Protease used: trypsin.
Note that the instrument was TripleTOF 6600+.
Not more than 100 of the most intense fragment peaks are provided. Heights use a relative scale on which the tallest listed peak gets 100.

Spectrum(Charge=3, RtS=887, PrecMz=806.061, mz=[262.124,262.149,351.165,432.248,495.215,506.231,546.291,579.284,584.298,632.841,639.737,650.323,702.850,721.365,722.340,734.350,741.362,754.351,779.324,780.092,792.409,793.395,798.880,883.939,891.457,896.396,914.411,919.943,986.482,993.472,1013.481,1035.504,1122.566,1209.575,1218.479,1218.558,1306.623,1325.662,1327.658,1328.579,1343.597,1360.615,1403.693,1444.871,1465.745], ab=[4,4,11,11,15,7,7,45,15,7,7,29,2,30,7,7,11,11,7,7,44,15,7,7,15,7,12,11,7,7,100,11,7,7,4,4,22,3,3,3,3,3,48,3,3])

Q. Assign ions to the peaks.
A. 1013.481 is b10 | 1403.693 is y15 | 579.284 is y5 | 792.409 is y8 | 721.365 is y7 | 650.323 is y6 | 1306.623 is y14 | 891.457 is y9 | 914.411 is b9 | 1035.504 is y11 | 754.351 is b16-18^2 | 883.939 is b19^2 | 896.396 is b9-18 | 1122.566 is y12 | 1209.575 is y13 | 262.149 is y2

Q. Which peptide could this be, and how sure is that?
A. FNSGHLGSNVPPSSGSVAAAPGYSR
Assignment confidence: 99%
Also possible: none close

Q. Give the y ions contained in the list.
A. y2, y5, y6, y7, y8, y9, y11, y12, y13, y14 and y15.

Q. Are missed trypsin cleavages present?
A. No missed sites.

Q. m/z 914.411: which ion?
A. The m/z 914.411 peak is b9, meaning the first 9 residues (FNSGHLGSN), charge 1+.

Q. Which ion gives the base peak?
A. m/z 1013.481 is due to b10, that is, the first 10 residues (FNSGHLGSNV), charge 1+.